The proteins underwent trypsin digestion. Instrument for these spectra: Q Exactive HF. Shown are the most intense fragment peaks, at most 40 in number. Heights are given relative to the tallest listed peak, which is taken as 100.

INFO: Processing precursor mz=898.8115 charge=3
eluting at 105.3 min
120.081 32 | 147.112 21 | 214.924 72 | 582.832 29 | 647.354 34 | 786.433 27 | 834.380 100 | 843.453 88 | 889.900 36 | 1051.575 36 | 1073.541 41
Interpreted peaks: y1+ +K (147.112) | y8+ (786.433) | y9+ +G (843.453) | y11+ +TE (1073.541) | b11+ (1051.575) | b12++ +I (582.832) | b13++ +E (647.354)
Candidate peptides:
1) AALDDKGLPVAIEAVSATEGPTEAIAGK: fairly confident, 90%
Chemical formula: C117H196N30O42; Precursor error: +0.1 ppm; Explained intensity: 54%; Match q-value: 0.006